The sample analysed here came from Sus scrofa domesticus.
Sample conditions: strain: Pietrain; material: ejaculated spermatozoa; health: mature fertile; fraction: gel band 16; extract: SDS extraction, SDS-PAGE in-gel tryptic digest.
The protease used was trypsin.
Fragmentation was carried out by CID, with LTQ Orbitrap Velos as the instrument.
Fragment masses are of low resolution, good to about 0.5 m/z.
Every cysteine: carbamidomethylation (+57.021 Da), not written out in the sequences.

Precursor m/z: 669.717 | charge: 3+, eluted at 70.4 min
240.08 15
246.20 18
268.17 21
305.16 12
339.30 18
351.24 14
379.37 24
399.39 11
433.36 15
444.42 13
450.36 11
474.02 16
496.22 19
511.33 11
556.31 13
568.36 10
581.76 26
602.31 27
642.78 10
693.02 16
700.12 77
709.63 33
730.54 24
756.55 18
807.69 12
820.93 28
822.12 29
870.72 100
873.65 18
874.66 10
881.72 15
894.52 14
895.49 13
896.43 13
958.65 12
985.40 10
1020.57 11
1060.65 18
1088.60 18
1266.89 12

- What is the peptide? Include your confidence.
  PGIVELPTLEDLKVQEVK
Certainty: firm
Alternative assignments: none found

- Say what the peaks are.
  y2 at 246.20; y5 at 602.31; y6 at 730.54; y8 at 958.65; y12++ at 700.12; y13++ at 756.55; y14++ at 820.93; y15++ at 870.72; b3 at 268.17; b5 at 496.22; b16++ at 881.72; a4 at 339.30

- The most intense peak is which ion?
  That's y15++ at m/z 870.72, in other words the last 15 residues (VELPTLEDLKVQEVK), charge 2+.

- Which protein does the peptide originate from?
  NADH dehydrogenase [ubiquinone] 1 alpha subcomplex subunit 8 (NDUFA8, F1SLR1), residues 79 to 96; number of other genes with the same peptide: 6.

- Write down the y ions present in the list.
  y2, y5, y6, y8, y12, y13, y14 and y15.

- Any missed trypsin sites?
  1, C-terminal to K13.